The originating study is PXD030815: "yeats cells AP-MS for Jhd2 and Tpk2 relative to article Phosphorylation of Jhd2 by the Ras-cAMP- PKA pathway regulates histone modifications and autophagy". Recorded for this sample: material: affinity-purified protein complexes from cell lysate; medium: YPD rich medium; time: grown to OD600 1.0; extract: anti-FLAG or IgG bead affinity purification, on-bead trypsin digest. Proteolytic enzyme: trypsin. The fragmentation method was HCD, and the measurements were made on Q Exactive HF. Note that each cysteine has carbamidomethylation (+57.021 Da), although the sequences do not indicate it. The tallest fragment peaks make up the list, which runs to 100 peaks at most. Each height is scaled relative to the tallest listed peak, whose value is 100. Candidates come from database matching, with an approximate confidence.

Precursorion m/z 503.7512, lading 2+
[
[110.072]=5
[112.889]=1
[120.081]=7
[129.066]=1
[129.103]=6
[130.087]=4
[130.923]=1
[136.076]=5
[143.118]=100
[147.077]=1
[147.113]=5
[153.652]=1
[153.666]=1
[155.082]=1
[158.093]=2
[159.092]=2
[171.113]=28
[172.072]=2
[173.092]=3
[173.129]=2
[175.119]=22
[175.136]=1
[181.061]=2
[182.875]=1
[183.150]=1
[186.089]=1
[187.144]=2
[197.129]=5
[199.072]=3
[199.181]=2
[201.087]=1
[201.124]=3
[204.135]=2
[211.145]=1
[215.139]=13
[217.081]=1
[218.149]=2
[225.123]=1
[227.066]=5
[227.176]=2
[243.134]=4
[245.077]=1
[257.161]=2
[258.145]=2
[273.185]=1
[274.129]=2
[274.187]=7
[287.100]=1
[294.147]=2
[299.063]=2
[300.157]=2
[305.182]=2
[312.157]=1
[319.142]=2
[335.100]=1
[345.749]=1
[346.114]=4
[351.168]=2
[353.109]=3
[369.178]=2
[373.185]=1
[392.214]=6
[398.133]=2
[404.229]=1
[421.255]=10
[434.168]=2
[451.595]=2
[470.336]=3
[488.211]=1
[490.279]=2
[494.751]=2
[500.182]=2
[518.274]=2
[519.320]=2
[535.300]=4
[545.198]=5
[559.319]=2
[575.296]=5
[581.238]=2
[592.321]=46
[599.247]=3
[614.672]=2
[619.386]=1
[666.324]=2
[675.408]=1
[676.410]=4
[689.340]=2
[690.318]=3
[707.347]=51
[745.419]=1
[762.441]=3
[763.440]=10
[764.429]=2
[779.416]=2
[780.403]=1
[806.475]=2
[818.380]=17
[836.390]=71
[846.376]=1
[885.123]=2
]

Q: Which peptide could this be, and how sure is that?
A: GLEDGNFVR, 0.99

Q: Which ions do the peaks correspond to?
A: 120.081 imm. F; 143.118 a2; 158.093 y1-NH3; 171.113 b2; 172.072 int(GN); 175.119 y1; 215.139 int(LE-CO); 217.081 int(ED-CO); 225.123 int(LE-H2O); 227.066 int(ED-H2O); 243.134 int(LE); 245.077 int(ED); 257.161 y2-NH3; 274.187 y2; 287.100 int(DGN); 300.157 b3; 319.142 int(GNF); 404.229 y3-NH3; 421.255 y3; 434.168 int(DGNF); 494.751 prec-H2O²⁺; 518.274 y4-NH3; 535.300 y4; 575.296 y5-NH3; 592.321 y5; 689.340 y6-H2O; 690.318 y6-NH3; 707.347 y6; 818.380 y7-H2O; 836.390 y7

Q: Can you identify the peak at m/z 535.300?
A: m/z 535.300 is y4: the last 4 residues (NFVR), charge 1+.

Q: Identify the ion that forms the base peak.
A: The ion a2 accounts for m/z 143.118: the first 2 residues (GL), charge 1+, minus CO.

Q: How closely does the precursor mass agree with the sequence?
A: The calculated m/z equals 503.7513; accordingly, the error equals -0.1 ppm.